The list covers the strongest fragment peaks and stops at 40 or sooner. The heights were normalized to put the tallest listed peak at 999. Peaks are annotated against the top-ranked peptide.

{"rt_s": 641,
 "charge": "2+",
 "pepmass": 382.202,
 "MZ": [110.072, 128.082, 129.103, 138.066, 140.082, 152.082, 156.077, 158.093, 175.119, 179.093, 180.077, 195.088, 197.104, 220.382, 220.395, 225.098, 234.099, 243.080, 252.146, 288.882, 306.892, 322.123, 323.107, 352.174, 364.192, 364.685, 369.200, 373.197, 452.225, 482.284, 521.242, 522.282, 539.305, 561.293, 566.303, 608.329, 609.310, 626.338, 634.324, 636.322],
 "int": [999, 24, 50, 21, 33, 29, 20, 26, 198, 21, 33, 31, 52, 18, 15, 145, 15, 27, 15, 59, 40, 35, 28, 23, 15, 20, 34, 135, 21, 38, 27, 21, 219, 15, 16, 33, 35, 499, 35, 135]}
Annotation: 110.072: Imm-H, 626.338: y6, 539.305: y5, 175.119: y1, 225.098: b2, 373.197: p-H2O^2, 197.104: a2, 482.284: y4, 609.310: y6-NH3, 369.200: y3, 608.329: y6-H2O, 195.088: internal GH, 158.093: y1-NH3, 352.174: y3-NH3, 452.225: b5, 522.282: y5-NH3
Best match: HSGIGHR
ID confidence: confident
Modifications: none; Molecular formula: C31H50N14O9; Bond coverage: 6 of 6; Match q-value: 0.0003; Neutral mass: 762.389 Da; Stretches of unproven order: none

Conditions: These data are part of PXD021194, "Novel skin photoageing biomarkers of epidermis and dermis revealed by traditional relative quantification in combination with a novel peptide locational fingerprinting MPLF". Organism(s): Homo sapiens. Recorded for this sample: material: skin epidermis. The peptides result from digestion with trypsin. Tandem mass spectra were obtained on Q Exactive by means of HCD fragmentation.